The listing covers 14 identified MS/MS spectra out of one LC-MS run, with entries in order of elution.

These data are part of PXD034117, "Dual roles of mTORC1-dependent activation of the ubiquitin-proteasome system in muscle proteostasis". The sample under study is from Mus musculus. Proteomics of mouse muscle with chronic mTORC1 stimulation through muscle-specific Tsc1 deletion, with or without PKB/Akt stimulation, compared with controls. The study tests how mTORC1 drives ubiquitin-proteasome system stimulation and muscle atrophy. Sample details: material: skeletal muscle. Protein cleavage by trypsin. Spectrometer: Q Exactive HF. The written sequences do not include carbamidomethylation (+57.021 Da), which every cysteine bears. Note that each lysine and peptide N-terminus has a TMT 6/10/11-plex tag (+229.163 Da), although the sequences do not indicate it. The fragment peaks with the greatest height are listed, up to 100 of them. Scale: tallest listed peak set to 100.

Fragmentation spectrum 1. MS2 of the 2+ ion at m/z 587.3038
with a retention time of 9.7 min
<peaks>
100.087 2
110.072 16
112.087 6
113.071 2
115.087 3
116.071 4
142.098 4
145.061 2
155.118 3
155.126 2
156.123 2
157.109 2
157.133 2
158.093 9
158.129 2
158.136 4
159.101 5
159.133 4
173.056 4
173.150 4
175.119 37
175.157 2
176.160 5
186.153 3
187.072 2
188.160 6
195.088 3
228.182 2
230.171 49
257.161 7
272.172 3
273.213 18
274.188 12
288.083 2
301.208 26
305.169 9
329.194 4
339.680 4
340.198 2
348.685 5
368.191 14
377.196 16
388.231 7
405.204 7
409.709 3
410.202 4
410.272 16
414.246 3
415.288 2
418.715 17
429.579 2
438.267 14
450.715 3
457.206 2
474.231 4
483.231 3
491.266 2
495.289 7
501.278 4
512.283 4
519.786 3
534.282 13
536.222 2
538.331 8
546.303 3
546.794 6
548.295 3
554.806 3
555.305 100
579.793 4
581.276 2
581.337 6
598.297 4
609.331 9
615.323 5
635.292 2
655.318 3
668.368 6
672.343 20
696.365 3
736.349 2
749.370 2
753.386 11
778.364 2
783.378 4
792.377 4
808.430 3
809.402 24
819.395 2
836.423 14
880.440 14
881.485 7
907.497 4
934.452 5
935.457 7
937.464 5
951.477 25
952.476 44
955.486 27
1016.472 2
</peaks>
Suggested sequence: AHGNSGM[+15.9949]VR (confidence 0.99)
Fragment matches: imm H (110.07), imm R-NH3 (112.09), y1-H2O (157.11), y1-NH3 (158.09), y1 (175.12), tag ion (230.17), y2-NH3 (257.16), a1 (273.21), y2 (274.19), b1 (301.21), b4²⁺ (305.17), b5-H2O²⁺ (339.68), b5²⁺ (348.69), b6-H2O²⁺ (368.19), b6²⁺ (377.20), a2 (410.27), y4-CH4SO (414.25), b2 (438.27), b7²⁺ (450.72), b3 (495.29), y5-CH4SO (501.28), precursor-CH4SO²⁺ (555.31), a4 (581.34), b4 (609.33), y6-CH4SO (615.32), a5 (668.37), y7-CH4SO (672.34), b5 (696.37), y7 (736.35), b6 (753.39), y8-CH4SO (809.40), b7-CH4SO (836.42)

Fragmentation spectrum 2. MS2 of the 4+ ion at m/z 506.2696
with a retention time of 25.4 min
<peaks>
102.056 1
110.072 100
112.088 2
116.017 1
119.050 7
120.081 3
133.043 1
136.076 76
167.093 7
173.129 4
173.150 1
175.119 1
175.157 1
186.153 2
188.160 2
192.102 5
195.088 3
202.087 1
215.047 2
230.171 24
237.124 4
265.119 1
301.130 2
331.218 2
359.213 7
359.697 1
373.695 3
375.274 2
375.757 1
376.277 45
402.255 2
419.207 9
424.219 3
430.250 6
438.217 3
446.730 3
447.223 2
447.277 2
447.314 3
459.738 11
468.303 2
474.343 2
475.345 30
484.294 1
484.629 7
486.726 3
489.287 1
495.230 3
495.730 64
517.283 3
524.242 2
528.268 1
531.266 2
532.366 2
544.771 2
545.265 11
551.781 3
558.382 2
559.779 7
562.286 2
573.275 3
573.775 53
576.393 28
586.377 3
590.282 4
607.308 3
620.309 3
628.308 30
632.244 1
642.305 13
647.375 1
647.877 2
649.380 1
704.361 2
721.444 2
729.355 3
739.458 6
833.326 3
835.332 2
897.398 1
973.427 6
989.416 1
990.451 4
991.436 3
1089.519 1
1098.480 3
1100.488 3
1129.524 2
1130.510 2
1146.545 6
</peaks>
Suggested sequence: EACREDVGHYTVK (confidence 0.99)
Fragment matches: imm E (102.06), imm H (110.07), imm R-NH3 (112.09), imm C(cam) (133.04), imm Y (136.08), GH-CO internal (167.09), GH internal (195.09), tag ion (230.17), YT-CO internal (237.12), YT internal (265.12), HY internal (301.13), a1 (331.22), b1 (359.21), b4²⁺ (373.70), y1 (376.28), a2 (402.26), b2 (430.25), b5²⁺ (438.22), y2 (475.35), b6-H2O²⁺ (486.73), b6²⁺ (495.73), b7²⁺ (545.27), y3-H2O (558.38), a3 (562.29), b8²⁺ (573.78), y3 (576.39), b3 (590.28), b9²⁺ (642.31), y4-H2O (721.44), b4-NH3 (729.36), y4 (739.46), b6-NH3 (973.43), b6 (990.45), b7 (1089.52), b8-NH3 (1129.52), b8 (1146.55)

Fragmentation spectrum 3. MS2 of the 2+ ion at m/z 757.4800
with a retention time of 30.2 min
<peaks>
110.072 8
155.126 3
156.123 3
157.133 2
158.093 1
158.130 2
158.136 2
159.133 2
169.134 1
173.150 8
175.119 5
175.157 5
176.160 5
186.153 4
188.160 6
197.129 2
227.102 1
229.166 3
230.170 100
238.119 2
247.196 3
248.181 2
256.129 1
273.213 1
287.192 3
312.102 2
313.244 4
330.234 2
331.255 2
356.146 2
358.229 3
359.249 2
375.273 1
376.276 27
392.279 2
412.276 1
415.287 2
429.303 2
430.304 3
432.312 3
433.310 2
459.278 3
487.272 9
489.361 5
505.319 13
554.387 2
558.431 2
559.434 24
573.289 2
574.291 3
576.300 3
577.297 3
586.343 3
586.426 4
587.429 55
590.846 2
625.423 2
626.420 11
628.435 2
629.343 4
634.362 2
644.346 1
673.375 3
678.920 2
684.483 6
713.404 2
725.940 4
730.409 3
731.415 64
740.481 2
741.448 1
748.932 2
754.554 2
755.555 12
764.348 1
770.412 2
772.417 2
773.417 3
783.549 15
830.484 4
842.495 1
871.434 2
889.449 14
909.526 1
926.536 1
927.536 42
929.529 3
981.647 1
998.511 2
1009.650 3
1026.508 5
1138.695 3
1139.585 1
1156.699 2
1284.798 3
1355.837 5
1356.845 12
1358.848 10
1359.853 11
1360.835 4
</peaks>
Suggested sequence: KPVPEEK (confidence 0.90)
Fragment matches: PV-CO internal (169.13), PV internal (197.13), PE internal (227.10), tag ion (230.17), PEE internal (356.15), y1-NH3 (359.25), y1 (376.28), y2 (505.32), a1 (559.43), b1 (587.43), y3 (634.36), b2 (684.48), y4-H2O (713.40), y4 (731.42), a3 (755.56), b3 (783.55), y5 (830.48), y6-H2O (909.53), y6 (927.54), a5 (981.65), b5 (1009.65), b6 (1138.70)

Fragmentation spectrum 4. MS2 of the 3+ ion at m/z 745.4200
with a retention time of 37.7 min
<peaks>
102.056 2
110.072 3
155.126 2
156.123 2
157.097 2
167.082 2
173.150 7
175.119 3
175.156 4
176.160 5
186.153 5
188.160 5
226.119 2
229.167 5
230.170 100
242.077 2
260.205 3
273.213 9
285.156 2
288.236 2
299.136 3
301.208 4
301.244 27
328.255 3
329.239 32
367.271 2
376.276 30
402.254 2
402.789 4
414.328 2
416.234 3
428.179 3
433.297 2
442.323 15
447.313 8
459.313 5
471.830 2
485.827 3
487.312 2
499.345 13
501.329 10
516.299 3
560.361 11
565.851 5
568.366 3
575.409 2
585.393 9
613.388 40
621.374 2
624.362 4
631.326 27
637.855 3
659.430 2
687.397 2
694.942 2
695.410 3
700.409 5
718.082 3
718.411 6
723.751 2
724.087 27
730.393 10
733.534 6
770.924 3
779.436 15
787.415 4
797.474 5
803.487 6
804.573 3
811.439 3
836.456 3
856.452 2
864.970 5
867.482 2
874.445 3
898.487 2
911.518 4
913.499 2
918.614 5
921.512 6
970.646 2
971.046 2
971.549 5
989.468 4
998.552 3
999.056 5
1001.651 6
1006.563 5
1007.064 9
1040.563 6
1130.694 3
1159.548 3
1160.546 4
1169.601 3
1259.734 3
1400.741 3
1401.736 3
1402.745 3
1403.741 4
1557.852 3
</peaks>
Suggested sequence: VLGNPSNEEM[+15.9949]NAKK (confidence 0.99)
Fragment matches: imm E (102.06), tag ion (230.17), LGN internal (285.16), NPS internal (299.14), a1 (301.24), b1 (329.24), y2²⁺ (367.27), y1 (376.28), y3²⁺ (402.79), a2 (414.33), PSNE internal (428.18), b2 (442.32), b3 (499.35), a4 (585.39), b4 (613.39), precursor-CH4SO³⁺ (724.09), y2 (733.53), y10-CH4SO²⁺ (779.44), b6 (797.47), y3 (804.57), y10²⁺ (811.44), b7 (911.52), y4 (918.61), y5-CH4SO (1001.65), b8 (1040.56), y6-CH4SO (1130.69), b9 (1169.60), y7-CH4SO (1259.73)

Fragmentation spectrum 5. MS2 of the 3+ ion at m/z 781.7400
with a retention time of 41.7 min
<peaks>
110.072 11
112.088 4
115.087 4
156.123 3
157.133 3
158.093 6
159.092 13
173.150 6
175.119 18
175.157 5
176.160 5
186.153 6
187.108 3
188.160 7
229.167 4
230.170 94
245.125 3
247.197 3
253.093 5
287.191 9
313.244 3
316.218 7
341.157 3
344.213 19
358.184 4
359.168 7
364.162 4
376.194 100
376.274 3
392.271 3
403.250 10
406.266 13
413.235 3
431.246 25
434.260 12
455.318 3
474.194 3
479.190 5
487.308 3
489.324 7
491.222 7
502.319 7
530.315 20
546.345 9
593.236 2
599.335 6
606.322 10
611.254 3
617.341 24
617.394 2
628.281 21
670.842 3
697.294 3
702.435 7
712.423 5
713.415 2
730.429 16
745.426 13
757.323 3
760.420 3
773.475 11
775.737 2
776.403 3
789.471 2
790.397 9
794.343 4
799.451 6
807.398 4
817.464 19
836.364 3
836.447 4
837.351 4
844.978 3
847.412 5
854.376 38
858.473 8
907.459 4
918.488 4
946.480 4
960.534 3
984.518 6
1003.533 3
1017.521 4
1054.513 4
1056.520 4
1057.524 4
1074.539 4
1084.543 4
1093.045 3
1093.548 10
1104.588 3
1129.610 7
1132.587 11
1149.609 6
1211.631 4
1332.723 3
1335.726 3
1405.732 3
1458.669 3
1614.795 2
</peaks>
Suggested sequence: NSVSLSWEKPEHDGGSR (confidence 0.90)
Fragment matches: imm H (110.07), imm R-NH3 (112.09), y1-NH3 (158.09), imm W (159.09), y1 (175.12), SV internal (187.11), tag ion (230.17), y2-NH3 (245.13), HD internal (253.09), a1 (316.22), b1 (344.21), y4-H2O (358.18), y4-NH3 (359.17), PEH internal (364.16), y4 (376.19), a2 (403.25), b2-H2O (413.24), b2 (431.25), KP internal (455.32), y5-NH3 (474.19), PEHD internal (479.19), EK internal (487.31), y5 (491.22), a3 (502.32), b3 (530.32), PEHDGG internal (593.24), b4-H2O (599.34), y9²⁺ (606.32), y6-NH3 (611.25), b4 (617.34), y6 (628.28), y10²⁺ (670.84), a5 (702.44), b5-H2O (712.42), b5 (730.43), b9²⁺ (745.43), y7 (757.32), SWEK internal (760.42), precursor-H2O³⁺ (775.74), a6 (789.47), b6-H2O (799.45), y12²⁺ (807.40), b6 (817.46), y8-H2O (836.36), y8-NH3 (837.35), y8 (854.38), b11²⁺ (858.47), y14²⁺ (907.46), b12-NH3²⁺ (918.49), b13²⁺ (984.52), b7 (1003.53), a8 (1104.59), b8 (1132.59), y9 (1211.63)

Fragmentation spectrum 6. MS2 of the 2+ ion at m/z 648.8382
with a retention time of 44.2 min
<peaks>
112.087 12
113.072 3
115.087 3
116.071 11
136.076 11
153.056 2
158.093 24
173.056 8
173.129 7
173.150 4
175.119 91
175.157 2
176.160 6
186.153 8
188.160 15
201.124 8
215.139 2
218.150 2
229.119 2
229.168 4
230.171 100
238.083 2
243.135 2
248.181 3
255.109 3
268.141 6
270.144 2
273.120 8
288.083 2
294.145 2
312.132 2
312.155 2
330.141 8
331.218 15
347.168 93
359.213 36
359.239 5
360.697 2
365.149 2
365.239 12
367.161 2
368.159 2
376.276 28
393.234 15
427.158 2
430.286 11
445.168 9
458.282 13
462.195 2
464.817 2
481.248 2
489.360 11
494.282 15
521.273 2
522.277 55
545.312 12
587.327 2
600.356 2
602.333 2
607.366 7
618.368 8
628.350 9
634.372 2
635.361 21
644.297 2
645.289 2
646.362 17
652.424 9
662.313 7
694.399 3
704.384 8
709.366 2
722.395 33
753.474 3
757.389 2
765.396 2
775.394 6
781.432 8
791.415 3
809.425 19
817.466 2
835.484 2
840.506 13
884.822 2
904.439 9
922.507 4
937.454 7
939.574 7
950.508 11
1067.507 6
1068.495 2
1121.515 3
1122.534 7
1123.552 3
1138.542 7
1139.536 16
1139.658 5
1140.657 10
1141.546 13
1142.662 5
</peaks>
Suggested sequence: YEISIDGDR (confidence 0.99)
Fragment matches: imm R-NH3 (112.09), imm Y (136.08), y1-NH3 (158.09), DG internal (173.06), IS-CO internal (173.13), y1 (175.12), IS internal (201.12), EI-CO internal (215.14), ID internal (229.12), tag ion (230.17), EI internal (243.14), y2-NH3 (273.12), DGD internal (288.08), y3-NH3 (330.14), y3 (347.17), a1 (365.24), b1 (393.23), y4-NH3 (445.17), y4 (462.20), a2 (494.28), b2 (522.28), a3 (607.37), b3 (635.36), y6-H2O (644.30), y6-NH3 (645.29), y6 (662.31), a4 (694.40), b4-H2O (704.38), b4 (722.40), y7-H2O (757.39), y7 (775.39), b5-H2O (817.47), b5 (835.48), y8 (904.44), b6 (950.51)
Apparently also in the isolation window: EVSTYIK (2+, m/z 649.39): y1 (376.28), b2 (458.28), y2 (489.36), b3 (545.31), b4 (646.36), y3 (652.42), y4 (753.47), b5 (809.43), y5 (840.51), b6 (922.51), y6 (939.57)

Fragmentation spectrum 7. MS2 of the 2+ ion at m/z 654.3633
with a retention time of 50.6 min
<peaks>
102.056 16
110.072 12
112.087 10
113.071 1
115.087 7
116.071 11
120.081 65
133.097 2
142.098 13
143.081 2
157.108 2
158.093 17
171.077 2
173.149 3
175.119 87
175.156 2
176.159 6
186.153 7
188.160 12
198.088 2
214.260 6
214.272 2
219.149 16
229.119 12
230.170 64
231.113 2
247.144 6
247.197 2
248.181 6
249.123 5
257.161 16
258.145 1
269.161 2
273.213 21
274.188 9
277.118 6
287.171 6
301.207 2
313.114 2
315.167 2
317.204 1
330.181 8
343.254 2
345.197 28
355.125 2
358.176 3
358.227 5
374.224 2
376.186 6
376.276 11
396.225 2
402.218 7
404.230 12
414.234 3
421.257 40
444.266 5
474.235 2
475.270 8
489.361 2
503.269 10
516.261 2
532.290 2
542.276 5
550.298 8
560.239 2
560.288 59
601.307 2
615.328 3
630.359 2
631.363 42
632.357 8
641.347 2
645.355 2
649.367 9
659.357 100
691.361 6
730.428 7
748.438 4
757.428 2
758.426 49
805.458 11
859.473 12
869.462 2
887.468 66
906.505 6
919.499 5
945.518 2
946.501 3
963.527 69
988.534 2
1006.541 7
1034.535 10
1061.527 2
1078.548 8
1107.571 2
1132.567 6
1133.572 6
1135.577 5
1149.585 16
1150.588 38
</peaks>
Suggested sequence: DGTGVVEFVR (confidence 0.99)
Fragment matches: imm E (102.06), imm R-NH3 (112.09), imm F (120.08), y1-H2O (157.11), y1-NH3 (158.09), y1 (175.12), FV-CO internal (219.15), VE internal (229.12), tag ion (230.17), FV internal (247.14), EF-CO internal (249.12), y2-NH3 (257.16), TGV internal (258.15), y2 (274.19), EF internal (277.12), GTGV internal (315.17), a1 (317.20), b1 (345.20), VEF-H2O internal (358.18), a2 (374.22), VEF internal (376.19), b2 (402.22), y3-NH3 (404.23), y3 (421.26), a3 (475.27), b3 (503.27), y4-H2O (532.29), b4-H2O (542.28), y4 (550.30), b4 (560.29), y5-H2O (631.36), b5-H2O (641.35), precursor-H2O²⁺ (645.36), y5 (649.37), b5 (659.36), y6-H2O (730.43), y6 (748.44), b6 (758.43), y7 (805.46), a7 (859.47), b7-H2O (869.46), b7 (887.47), y8 (906.51), y9-H2O (945.52), y9-NH3 (946.50), y9 (963.53), a8 (1006.54), b8 (1034.54)

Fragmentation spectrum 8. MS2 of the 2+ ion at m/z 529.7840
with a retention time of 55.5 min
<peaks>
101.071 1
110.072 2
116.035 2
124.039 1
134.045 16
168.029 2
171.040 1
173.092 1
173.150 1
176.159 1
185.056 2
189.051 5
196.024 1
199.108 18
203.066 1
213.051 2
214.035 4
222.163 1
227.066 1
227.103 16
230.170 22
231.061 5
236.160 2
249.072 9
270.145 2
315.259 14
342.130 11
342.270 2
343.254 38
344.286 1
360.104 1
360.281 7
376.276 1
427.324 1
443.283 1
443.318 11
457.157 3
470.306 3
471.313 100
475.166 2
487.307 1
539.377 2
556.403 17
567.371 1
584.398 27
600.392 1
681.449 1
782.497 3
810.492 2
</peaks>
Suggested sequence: IQLPEDD (confidence 0.99)
Fragment matches: imm Q (101.07), y1-H2O (116.04), y1 (134.05), PE-CO internal (199.11), PE internal (227.10), tag ion (230.17), y2-H2O (231.06), y2 (249.07), a1 (315.26), PED internal (342.13), b1 (343.25), y3-H2O (360.10), a2 (443.32), y4-H2O (457.16), b2 (471.31), y4 (475.17), a3 (556.40), b3-NH3 (567.37), b3 (584.40), b4 (681.45), a5 (782.50), b5 (810.49)

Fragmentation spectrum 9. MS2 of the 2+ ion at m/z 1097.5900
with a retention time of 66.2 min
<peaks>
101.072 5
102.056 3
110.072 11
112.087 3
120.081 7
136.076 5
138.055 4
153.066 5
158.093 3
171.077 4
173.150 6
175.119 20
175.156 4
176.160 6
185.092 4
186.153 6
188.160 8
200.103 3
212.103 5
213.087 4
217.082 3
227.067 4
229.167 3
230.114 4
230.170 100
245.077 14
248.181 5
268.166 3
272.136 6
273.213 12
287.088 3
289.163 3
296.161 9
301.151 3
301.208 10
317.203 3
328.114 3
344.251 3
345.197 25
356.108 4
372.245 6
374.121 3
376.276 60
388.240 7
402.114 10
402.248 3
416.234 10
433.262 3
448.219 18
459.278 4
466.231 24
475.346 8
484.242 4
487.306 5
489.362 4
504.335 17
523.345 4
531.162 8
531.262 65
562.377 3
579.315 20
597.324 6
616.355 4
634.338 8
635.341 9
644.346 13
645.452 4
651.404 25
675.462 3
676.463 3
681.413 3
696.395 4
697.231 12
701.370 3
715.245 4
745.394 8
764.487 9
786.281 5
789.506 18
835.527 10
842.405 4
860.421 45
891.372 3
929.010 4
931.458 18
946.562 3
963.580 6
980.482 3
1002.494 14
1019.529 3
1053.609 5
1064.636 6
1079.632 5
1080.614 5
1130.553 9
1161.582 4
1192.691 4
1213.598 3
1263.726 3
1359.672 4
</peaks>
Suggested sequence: DADLTDAAQTQALFQK (confidence 0.90)
Fragment matches: imm Q (101.07), imm F (120.08), AQ internal (200.10), QT-H2O internal (212.10), TD internal (217.08), QT internal (230.11), tag ion (230.17), AQT internal (301.15), a1 (317.20), b1 (345.20), y1 (376.28), a2 (388.24), b2 (416.23), y2-NH3 (487.31), y2 (504.34), b3 (531.26), a4 (616.36), b4 (644.35), y3 (651.40), b5 (745.39), y4 (764.49), y5 (835.53), b6-H2O (842.41), b6 (860.42), b7 (931.46), y6-NH3 (946.56), y6 (963.58), b8 (1002.49), y7 (1064.64), b9 (1130.55), y8 (1192.69), b10-H2O (1213.60), y9 (1263.73), b11 (1359.67)

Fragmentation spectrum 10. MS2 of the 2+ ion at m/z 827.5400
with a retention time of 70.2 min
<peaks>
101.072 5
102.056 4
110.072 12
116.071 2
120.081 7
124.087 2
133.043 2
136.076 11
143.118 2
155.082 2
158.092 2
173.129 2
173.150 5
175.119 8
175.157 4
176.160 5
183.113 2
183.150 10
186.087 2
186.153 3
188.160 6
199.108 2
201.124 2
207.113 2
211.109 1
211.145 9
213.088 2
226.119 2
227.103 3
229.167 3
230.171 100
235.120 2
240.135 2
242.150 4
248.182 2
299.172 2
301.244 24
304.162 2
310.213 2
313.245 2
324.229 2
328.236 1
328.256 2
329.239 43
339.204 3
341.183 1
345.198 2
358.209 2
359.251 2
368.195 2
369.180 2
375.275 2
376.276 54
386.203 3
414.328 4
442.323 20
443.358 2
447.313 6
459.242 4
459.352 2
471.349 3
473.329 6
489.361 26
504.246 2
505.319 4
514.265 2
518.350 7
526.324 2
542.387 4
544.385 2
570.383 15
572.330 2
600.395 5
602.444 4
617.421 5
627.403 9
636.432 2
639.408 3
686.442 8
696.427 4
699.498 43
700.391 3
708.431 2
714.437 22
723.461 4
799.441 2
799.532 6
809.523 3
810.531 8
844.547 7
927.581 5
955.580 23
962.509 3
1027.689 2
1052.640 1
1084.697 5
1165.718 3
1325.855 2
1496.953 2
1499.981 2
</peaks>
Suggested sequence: VIQGSLQPIIK (confidence 0.99)
Fragment matches: imm Q (101.07), QG-CO internal (158.09), SL-CO internal (173.13), SL-H2O internal (183.11), PI-CO internal (183.15), QG internal (186.09), SL internal (201.12), PI internal (211.15), QP internal (226.12), tag ion (230.17), IQ internal (242.15), IQG internal (299.17), a1 (301.24), PII internal (324.23), b1 (329.24), LQP internal (339.20), y1-NH3 (359.25), y1 (376.28), IQGS internal (386.20), a2 (414.33), b2 (442.32), y2-H2O (471.35), y2 (489.36), a3 (542.39), b3 (570.38), y3 (602.44), b4 (627.40), a5 (686.44), b5-H2O (696.43), y4 (699.50), b5 (714.44), y5-NH3 (810.53), a7 (927.58), b7 (955.58), b8 (1052.64), y8 (1084.70), b9 (1165.72)

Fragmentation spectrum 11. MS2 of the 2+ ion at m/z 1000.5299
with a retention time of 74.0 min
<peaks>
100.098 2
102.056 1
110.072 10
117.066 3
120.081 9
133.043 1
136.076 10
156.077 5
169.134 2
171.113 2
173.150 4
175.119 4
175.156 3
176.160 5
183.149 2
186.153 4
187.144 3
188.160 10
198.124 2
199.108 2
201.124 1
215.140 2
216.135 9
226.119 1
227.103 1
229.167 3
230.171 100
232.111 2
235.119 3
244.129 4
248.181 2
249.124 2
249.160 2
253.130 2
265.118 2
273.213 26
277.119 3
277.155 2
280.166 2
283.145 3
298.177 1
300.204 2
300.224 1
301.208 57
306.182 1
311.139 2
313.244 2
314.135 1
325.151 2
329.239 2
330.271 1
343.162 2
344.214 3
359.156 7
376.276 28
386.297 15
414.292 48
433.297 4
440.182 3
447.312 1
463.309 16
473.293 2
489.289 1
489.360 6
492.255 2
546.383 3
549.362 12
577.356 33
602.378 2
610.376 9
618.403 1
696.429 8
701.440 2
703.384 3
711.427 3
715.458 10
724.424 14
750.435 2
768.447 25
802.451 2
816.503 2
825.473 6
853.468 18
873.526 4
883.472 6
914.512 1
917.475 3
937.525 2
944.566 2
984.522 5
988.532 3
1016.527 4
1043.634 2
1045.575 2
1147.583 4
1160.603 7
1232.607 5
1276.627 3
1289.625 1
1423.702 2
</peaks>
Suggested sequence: ALYFEYTDGTFSK (confidence 0.99)
Fragment matches: imm E (102.06), imm F (120.08), imm Y (136.08), tag ion (230.17), TF internal (249.12), LY-CO internal (249.16), YT internal (265.12), a1 (273.21), FE internal (277.12), LY internal (277.16), YF-CO internal (283.15), b1 (301.21), YF internal (311.14), y1 (376.28), a2 (386.30), b2 (414.29), YFE internal (440.18), y2 (463.31), a3 (549.36), b3 (577.36), y3 (610.38), a4 (696.43), y4 (711.43), b4 (724.42), y5-H2O (750.44), y5 (768.45), a5 (825.47), b5 (853.47), y6 (883.47), y7 (984.52), a6 (988.53), b6 (1016.53), y8 (1147.58), b8 (1232.61), y9 (1276.63), b9 (1289.63), y10 (1423.70)

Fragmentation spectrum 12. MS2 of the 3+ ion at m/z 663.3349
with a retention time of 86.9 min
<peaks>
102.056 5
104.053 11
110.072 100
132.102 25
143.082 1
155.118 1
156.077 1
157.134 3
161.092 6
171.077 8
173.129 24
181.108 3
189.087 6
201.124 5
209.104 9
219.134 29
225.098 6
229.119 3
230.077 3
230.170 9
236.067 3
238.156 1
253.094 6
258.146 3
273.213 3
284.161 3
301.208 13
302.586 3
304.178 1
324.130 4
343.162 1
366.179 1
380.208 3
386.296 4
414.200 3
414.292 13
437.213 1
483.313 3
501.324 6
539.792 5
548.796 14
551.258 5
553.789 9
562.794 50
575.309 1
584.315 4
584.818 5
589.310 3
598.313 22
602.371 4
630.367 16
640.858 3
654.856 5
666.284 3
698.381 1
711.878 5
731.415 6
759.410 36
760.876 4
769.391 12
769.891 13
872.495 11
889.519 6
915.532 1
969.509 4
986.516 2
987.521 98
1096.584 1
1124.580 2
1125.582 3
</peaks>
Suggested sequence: AISEELDHALNDMTSI (confidence 0.99)
Fragment matches: imm E (102.06), imm M (104.05), imm H (110.07), y1 (132.10), TS-CO internal (161.09), TS-H2O internal (171.08), HA-CO internal (181.11), TS internal (189.09), y2-H2O (201.12), HA internal (209.10), y2 (219.13), DH-CO internal (225.10), LD internal (229.12), ND internal (230.08), tag ion (230.17), DH internal (253.09), a1 (273.21), b1 (301.21), DHA internal (324.13), LND internal (343.16), LDH internal (366.18), a2 (386.30), ALND internal (414.20), b2 (414.29), LDHA internal (437.21), b3-H2O (483.31), b3 (501.32), b8-H2O²⁺ (553.79), b8²⁺ (562.79), b9-H2O²⁺ (589.31), b9²⁺ (598.31), a4 (602.37), b4 (630.37), b10²⁺ (654.86), b11²⁺ (711.88), a5 (731.42), b5 (759.41), b12-NH3²⁺ (760.88), b12²⁺ (769.39), b12²⁺+i (769.89), b6 (872.50), b7-H2O (969.51), b7 (987.52), a8 (1096.58), b8 (1124.58), b8+i (1125.58)

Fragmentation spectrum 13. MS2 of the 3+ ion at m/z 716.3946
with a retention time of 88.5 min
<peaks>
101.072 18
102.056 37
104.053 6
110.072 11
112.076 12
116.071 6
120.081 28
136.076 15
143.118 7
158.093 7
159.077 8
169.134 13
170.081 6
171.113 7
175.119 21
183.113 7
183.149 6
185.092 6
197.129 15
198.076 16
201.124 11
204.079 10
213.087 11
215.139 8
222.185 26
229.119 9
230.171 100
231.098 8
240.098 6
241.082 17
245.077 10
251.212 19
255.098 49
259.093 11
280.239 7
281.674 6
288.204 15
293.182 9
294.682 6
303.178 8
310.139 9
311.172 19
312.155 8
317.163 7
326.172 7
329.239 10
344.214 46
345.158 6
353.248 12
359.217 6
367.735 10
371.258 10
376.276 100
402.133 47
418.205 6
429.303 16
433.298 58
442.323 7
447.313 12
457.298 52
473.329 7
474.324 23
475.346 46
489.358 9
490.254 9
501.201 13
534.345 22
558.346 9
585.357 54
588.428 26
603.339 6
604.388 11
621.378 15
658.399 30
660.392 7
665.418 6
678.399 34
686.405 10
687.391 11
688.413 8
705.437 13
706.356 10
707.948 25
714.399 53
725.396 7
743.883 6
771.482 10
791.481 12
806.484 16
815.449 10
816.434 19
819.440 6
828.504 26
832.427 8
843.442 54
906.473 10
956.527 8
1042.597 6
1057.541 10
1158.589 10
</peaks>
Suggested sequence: VLSELGVDAQSLSAMEIR (confidence 0.90)
Fragment matches: imm Q (101.07), imm E (102.06), imm M (104.05), y1-NH3 (158.09), y1 (175.12), tag ion (230.17), y2 (288.20), b1 (329.24), b2 (442.32), b4 (658.40), y6 (706.36), b5 (771.48), y7 (819.44), b6 (828.50), y8 (906.47), b8 (1042.60)
Apparently also in the isolation window: NLTEEM[+15.9949]AGLDEIIVK (3+, m/z 717.07): y1 (376.28), b2 (457.30), y2 (475.35), b3 (558.35), y3 (588.43), b4 (687.39), b5 (816.43)

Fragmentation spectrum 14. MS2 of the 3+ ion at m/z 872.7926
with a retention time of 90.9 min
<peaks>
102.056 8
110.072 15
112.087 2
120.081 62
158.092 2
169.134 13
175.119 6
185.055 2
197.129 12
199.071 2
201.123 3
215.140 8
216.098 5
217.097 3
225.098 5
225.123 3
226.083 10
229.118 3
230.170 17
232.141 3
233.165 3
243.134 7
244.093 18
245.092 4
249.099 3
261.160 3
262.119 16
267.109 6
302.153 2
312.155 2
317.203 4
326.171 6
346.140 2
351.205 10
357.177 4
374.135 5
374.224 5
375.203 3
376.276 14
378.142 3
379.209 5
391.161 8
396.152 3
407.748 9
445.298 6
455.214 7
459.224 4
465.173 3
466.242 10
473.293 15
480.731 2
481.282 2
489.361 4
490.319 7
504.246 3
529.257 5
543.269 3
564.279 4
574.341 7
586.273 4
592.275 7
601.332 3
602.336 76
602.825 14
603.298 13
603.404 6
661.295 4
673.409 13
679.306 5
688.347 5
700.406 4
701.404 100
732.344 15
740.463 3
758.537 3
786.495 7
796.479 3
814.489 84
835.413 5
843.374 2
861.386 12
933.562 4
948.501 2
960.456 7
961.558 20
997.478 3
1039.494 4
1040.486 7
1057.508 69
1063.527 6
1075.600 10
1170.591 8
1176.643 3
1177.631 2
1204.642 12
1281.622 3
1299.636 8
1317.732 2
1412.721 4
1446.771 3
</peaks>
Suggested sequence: SGVEVLFNELEIPVEEHSFGR (confidence 0.99)
Fragment matches: imm E (102.06), imm H (110.07), imm R-NH3 (112.09), imm F (120.08), y1-NH3 (158.09), PV-CO internal (169.13), y1 (175.12), PV internal (197.13), VE-CO internal (201.12), EL-CO internal (215.14), NE-CO internal (216.10), HS internal (225.10), EL-H2O internal (225.12), NE-H2O internal (226.08), VE internal (229.12), tag ion (230.17), y2 (232.14), LF-CO internal (233.17), EL internal (243.13), NE internal (244.09), EH-H2O internal (249.10), LF internal (261.16), FN internal (262.12), EH internal (267.11), y5²⁺ (302.15), b1 (317.20), PVE internal (326.17), NEL internal (357.18), b2 (374.22), LFN internal (375.20), EEH-H2O internal (378.14), y3 (379.21), FNE internal (391.16), EEH internal (396.15), a3 (445.30), PVEE internal (455.21), y4 (466.24), b3 (473.29), y8²⁺ (480.73), LFNE internal (504.25), y9²⁺ (529.26), a4 (574.34), y5-NH3 (586.27), PVEEH internal (592.28), b4 (602.34), y5 (603.30), a5 (673.41), PVEEHS internal (679.31), b5 (701.40), y6 (732.34), a6 (786.50), b6-H2O (796.48), b6 (814.49), y7-H2O (843.37), y7 (861.39), a7 (933.56), y8 (960.46), b7 (961.56), y9-H2O (1039.49), y9-NH3 (1040.49), y9 (1057.51), y18-H2O²⁺ (1063.53), b8 (1075.60), y10 (1170.59), a9 (1176.64), b9 (1204.64), y11-H2O (1281.62), y11 (1299.64), b10 (1317.73), y12 (1412.72), b11 (1446.77)